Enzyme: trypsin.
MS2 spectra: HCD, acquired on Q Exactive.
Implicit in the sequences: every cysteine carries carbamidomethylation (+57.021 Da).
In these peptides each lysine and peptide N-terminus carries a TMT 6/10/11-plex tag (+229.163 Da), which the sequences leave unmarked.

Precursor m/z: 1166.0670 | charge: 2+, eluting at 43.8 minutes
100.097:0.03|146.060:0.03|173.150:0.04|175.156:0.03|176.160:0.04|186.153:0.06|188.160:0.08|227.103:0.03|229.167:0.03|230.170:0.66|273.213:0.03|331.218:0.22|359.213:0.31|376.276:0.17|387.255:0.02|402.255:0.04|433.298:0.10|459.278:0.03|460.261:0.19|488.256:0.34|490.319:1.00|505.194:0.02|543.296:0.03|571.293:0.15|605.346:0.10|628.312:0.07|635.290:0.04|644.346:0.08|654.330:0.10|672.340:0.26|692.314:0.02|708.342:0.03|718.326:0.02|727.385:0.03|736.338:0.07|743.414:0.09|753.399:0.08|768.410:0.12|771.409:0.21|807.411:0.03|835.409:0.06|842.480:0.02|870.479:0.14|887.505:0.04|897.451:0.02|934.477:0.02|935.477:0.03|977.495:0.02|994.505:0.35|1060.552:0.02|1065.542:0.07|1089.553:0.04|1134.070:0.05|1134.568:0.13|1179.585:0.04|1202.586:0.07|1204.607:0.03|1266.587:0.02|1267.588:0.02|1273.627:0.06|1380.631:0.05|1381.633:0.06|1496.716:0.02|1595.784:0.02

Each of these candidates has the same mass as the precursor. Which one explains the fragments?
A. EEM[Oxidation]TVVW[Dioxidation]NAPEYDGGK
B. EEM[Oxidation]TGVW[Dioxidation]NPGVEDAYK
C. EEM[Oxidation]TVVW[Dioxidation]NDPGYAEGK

Answer: A (EEM[Oxidation]TVVW[Dioxidation]NAPEYDGGK).

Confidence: highly likely, 90%
Assignments: 227.103 PE internal | 230.170 cleaved tag | 331.218 a1 | 359.213 b1 | 376.276 y1 | 433.298 y2 | 460.261 a2 | 488.256 b2 | 490.319 y3 | 505.194 PEYD internal | 571.293 b3-CH4SO | 605.346 y4 | 635.290 b3 | 672.340 b4-CH4SO | 708.342 a4 | 718.326 b4-H2O | 736.338 b4 | 768.410 y5 | 771.409 b5-CH4SO | 807.411 a5 | 835.409 b5 | 870.479 b6-CH4SO | 897.451 y6 | 934.477 b6 | 935.477 b6 M+1 | 994.505 y7 | 1065.542 y8 | 1134.070 prec-CH4SO^2+ | 1134.568 prec-CH4SO^2+ M+1 | 1179.585 y9 | 1202.586 b8-CH4SO | 1266.587 b8 | 1267.588 b8 M+1 | 1273.627 b9-CH4SO | 1380.631 y10-NH3 | 1381.633 y10-NH3 M+1 | 1496.716 y11 | 1595.784 y12